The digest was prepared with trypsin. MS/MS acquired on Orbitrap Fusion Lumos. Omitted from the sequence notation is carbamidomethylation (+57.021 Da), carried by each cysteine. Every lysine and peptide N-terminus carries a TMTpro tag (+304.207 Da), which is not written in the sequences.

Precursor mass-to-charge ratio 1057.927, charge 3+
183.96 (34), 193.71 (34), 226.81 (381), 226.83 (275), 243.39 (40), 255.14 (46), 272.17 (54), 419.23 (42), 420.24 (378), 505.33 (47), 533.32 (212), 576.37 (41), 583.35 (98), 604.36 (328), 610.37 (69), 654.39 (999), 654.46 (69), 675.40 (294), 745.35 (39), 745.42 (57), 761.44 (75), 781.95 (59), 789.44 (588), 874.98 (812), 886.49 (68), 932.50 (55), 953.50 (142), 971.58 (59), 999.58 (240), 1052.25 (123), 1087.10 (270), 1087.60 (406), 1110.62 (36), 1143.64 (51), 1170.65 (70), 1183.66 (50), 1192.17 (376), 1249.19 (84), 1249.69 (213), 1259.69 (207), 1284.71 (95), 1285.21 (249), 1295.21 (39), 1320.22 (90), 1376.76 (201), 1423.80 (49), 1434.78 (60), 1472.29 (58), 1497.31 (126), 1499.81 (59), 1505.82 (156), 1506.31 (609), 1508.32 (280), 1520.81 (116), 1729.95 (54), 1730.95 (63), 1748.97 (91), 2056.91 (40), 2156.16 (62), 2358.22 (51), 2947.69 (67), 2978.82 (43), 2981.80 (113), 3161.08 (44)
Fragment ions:
272.17	y2 +PR
583.35	y5 +PLT
654.39	y6 +A
953.50	y9 +PSD
781.95	y15 2+
1748.97	y17 +GE
874.98	y17 2+
932.50	y18 2+ +D
1087.10	y21 2+ +PVL
1143.64	y22 2+ +I
1192.17	y23 2+ +P
1249.19	y24 2+ +N
1284.71	y25 2+ +A
1320.22	y26 2+ +A
1376.76	y27 2+ +L
420.24	b1 +D
533.32	b2 +L
604.36	b3 +A
675.40	b4 +A
789.44	b5 +N
886.49	b6 +P
999.58	b7 +I
1423.80	b11
1259.69	b22 2+
1295.21	b23 2+ +A
255.14	y2-NH3
1730.95	y17-H2O
2156.16	y21-NH3
1183.66	y23-NH3 2+
505.33	a2
576.37	a3
761.44	a5
971.58	a7
1052.25	precursor-NH3 3+
1087.60	y21 2+ 13C
1249.69	y24 2+ 13C
1285.21	y25 2+ 13C
Suggested sequence: DLAANPIPVLDGELVGALRPSDAPLTPR
Estimated confidence: very strong, 99%
Modified residues: only the fixed ones | Share of listed intensity explained: 71% | Backbone bonds with an ion: 14 of 27 | Measured neutral mass: 3170.759 Da | Residues the ladder does not order: P8-L10, G12-E13, L14-R19, P20-D22, P24-T26, P27-R28